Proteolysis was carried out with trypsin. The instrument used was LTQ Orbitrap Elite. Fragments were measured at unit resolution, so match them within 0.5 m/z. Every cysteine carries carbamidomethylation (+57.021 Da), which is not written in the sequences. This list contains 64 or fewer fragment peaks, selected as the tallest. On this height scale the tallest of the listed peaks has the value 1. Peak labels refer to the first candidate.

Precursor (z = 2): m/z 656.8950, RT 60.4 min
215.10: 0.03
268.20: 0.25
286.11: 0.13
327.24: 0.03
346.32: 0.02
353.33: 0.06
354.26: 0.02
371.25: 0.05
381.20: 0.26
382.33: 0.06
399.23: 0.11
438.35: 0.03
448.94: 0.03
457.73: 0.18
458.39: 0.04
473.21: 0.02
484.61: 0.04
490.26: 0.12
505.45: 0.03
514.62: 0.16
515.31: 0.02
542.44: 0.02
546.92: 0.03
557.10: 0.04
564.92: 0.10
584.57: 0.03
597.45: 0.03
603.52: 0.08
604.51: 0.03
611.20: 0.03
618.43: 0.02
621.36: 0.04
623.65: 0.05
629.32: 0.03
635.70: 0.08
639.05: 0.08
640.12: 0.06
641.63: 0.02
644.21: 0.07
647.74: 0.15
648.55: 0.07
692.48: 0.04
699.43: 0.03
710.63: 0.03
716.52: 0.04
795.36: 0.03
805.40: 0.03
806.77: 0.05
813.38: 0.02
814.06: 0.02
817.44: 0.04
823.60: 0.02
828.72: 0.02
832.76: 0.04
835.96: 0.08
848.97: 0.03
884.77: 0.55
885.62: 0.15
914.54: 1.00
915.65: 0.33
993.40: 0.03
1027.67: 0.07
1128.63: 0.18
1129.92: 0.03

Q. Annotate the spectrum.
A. 490.26 y4, 603.52 y5, 716.52 y6, 817.44 y7, 914.54 y8, 457.73 y8^2+, 1027.67 y9, 514.62 y9^2+, 1128.63 y10, 564.92 y10^2+, 621.36 y11^2+, 286.11 b3, 399.23 b4, 597.45 b6, 823.60 b8, 473.21 y4-NH3, 699.43 y6-NH3, 268.20 b3-H2O, 381.20 b4-H2O, 692.48 b7-H2O, 371.25 a4, 647.74 prec-H2O^2+, 382.33 b4-H2O isotope, 604.51 y5 isotope, 915.65 y8 isotope

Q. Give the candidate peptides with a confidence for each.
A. AITLPTLLDTVR
Assignment confidence: confident, 99%

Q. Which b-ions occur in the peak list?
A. b3, b4, b6 and b8.